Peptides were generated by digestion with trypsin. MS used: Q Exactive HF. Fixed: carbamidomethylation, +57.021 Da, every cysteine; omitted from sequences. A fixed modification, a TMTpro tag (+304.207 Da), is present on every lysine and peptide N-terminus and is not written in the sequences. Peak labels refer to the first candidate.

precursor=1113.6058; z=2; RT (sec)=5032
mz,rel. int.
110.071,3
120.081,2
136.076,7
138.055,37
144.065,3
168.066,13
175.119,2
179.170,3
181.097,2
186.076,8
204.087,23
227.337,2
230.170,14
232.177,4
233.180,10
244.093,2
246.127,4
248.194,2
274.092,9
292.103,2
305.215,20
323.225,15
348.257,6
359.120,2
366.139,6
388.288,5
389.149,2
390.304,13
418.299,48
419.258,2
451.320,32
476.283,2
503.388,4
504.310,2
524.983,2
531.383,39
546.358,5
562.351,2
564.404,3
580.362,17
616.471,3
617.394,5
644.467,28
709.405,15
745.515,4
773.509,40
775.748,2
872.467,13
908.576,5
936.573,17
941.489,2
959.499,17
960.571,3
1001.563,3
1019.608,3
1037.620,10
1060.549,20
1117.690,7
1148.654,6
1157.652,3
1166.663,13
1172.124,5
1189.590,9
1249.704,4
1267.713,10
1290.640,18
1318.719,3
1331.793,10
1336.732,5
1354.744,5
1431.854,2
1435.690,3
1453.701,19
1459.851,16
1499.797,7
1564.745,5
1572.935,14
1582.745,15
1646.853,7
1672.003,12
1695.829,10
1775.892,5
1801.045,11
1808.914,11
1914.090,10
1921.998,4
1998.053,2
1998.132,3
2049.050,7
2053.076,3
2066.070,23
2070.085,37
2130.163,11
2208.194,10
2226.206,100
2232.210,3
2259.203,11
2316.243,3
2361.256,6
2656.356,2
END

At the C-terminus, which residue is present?
K (lysine).

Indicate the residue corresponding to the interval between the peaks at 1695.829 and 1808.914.
For a gap of 113.085, the match is leucine or isoleucine (L/I), with residue mass 113.084.

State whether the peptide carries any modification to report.
No, none to report.

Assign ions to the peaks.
{"451.320": "y1", "580.362": "y2", "709.405": "y3", "872.467": "y4", "959.499": "y5", "1060.549": "y6", "1189.590": "y7", "1290.640": "y8", "1453.701": "y9", "1582.745": "y10", "1695.829": "y11", "1808.914": "y12", "418.299": "b1", "531.383": "b2", "644.467": "b3", "773.509": "b4", "936.573": "b5", "1037.620": "b6", "1166.663": "b7", "1267.713": "b8", "1354.744": "b9", "1646.853": "b11", "1775.892": "b12", "562.351": "y2-H2O", "941.489": "y5-H2O", "1435.690": "y9-H2O", "1564.745": "y10-H2O", "1019.608": "b6-H2O", "1148.654": "b7-H2O", "1249.704": "b8-H2O", "1336.732": "b9-H2O", "1499.797": "b10-H2O", "390.304": "a1", "503.388": "a2", "616.471": "a3", "745.515": "a4", "908.576": "a5", "2226.206": "precursor", "136.076": "Imm-Y", "305.215": "intact tag"}

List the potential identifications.
1. LLLEYTETSYEEK (secure)

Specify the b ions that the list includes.
b1, b2, b3, b4, b5, b6, b7, b8, b9, b11 and b12.

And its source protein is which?
Glutathione S-transferase (Gstm6, F7F2N4), residues 19 to 31; number of other genes with the same peptide: 1.

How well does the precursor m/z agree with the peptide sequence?
Calc. m/z 1113.6055, error +0.3 ppm.